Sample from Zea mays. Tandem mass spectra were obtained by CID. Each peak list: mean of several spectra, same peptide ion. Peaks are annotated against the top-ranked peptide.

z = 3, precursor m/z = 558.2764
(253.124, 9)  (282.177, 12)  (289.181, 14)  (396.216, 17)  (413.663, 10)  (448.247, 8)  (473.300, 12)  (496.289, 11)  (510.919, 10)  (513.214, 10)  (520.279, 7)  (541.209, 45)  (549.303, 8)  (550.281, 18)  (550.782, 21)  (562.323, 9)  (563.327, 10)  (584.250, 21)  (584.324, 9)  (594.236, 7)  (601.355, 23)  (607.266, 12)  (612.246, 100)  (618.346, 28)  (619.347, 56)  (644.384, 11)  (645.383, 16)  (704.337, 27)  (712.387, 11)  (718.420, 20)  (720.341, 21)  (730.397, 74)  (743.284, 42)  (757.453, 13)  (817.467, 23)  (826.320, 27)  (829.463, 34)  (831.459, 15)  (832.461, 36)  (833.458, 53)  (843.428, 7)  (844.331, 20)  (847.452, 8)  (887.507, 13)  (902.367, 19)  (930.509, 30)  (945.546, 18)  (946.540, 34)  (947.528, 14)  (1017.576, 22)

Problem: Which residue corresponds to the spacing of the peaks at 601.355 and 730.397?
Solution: Gap 129.042: glutamate (E), residue mass 129.043.

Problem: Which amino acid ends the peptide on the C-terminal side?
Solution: Lysine [K].

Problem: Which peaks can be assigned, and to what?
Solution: 289.181 (y3 +AAK); 473.300 (y5 +AL); 601.355 (y6 +Q); 730.397 (y7 +E); 829.463 (y8 +V); 930.509 (y9 +T); 541.209 (b6); 612.246 (b7 +A); 743.284 (b8 +M); 844.331 (b9 +T); 712.387 (y7-H2O); 594.236 (b7-H2O); 826.320 (b9-H2O); 413.663 (b9-H2O^2); 513.214 (a6); 584.250 (a7)

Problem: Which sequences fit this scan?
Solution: {"HMSGGAAMTVEQALAAK": 0.99}

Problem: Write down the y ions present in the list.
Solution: y3, y5, y6, y7, y8 and y9.

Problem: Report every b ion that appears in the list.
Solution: b6, b7, b8 and b9.

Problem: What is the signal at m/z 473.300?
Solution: The peak at m/z 473.300 is assigned to y5, which represents the last 5 residues (ALAAK), charge 1+.